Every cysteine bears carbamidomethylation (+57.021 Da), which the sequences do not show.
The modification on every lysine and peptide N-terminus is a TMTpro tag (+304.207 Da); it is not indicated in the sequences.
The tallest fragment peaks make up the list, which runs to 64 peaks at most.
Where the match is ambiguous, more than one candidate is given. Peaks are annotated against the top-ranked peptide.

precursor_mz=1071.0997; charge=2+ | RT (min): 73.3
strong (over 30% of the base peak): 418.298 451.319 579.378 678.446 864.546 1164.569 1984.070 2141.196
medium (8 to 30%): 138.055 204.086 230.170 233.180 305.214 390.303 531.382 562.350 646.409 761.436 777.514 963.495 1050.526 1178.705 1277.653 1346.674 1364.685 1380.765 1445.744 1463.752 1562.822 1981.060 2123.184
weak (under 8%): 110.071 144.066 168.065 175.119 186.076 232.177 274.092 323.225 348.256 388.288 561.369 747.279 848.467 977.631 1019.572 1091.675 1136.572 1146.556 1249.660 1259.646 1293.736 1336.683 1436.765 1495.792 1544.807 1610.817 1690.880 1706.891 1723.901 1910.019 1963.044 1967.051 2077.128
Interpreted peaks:
ion	m/z
y(1) +K	451.319
y(2) +Q	579.378
y(3) +V	678.446
y(4) +V	777.514
y(5) +S	864.546
y(6) +I	977.631
y(7) +N	1091.675
y(8) +S	1178.705
y(9) +D	1293.736
y(10) +S	1380.765
y(11) +D	1495.792
y(12) +D	1610.817
y(13) +L	1723.901
b(1) +I	418.298
b(2) +L	531.382
b(3) +D	646.409
b(4) +D	761.436
b(5) +S	848.467
b(6) +D	963.495
b(7) +S	1050.526
b(8) +N	1164.569
b(9) +I	1277.653
b(10) +S	1364.685
b(11) +V	1463.752
b(12) +V	1562.822
b(13) +Q	1690.880
y(2)-H2O	561.369
y(2)-NH3	562.350
b(8)-H2O	1146.556
b(9)-H2O	1259.646
b(10)-H2O	1346.674
b(11)-H2O	1445.744
b(12)-H2O	1544.807
a(1)	390.303
a(8)	1136.572
a(9)	1249.660
a(10)	1336.683
parent	2141.196
cleaved tag	305.214
Call: ILDDSDSNISVVQK
Match confidence: almost certain
Modified residues: only the fixed ones | Theoretical neutral mass: 2140.1873 Da | Backbone bonds with an ion: 13 of 13

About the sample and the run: Derived from Rattus norvegicus. Recorded for this sample: material: hippocampus; time: aged (70 weeks old at start); tmt mix: ethanol gavage and water gavage rats; fraction: 23. The protein sample was treated with trypsin for digestion. Spectra from Q Exactive HF.